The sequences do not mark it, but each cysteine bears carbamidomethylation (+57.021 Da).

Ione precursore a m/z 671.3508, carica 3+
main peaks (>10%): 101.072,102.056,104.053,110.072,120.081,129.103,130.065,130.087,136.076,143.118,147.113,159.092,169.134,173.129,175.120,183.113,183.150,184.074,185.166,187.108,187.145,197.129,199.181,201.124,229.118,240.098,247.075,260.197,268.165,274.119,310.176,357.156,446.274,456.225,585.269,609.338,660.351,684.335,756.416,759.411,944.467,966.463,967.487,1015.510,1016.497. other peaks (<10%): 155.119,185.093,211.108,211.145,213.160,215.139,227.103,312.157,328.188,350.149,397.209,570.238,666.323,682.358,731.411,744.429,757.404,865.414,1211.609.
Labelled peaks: Imm-F at 120.081, a2 at 201.124, y1-H2O at 129.103, Imm-W at 159.092, y1 at 147.113, Imm-Y at 136.076, b2 at 229.118, y8 at 1015.510, internal-PVAGM at 456.225, Imm-M at 104.053, y3 at 446.274, internal-PVA at 268.165, y1-NH3 at 130.087, y4 at 609.338, y7 at 944.467, y2 at 260.197, y5 at 756.416, b3-H2O at 310.176, a1 at 102.056, b6-H2O at 684.335, b4-H2O at 397.209, y10 at 1211.609, b2-H2O at 211.108, b3 at 328.188
Top candidate: EVVSWTVPVAGMFYWLK [99%]
Monoisotopic mass: 2011.0277 Da | Precursor mass error: +1.4 ppm | Taxon: Neurospora crassa | Observed mass: 2011.031 Da | Stretches of unproven order: E1-V2, S4-V7, P8-V9, G11-M12

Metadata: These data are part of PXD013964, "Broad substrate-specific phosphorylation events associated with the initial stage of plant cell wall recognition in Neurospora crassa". The sample comes from Neurospora crassa. Sample details: strain: FGSC 2489; genotype: wild type; medium: Vogel's salts, pre-grown on 2% sucrose; treatment: D-galacturonic acid + L-rhamnose; dose: 1 mM each; time: 2 minute. The protease here was trypsin. The instrument was Q Exactive.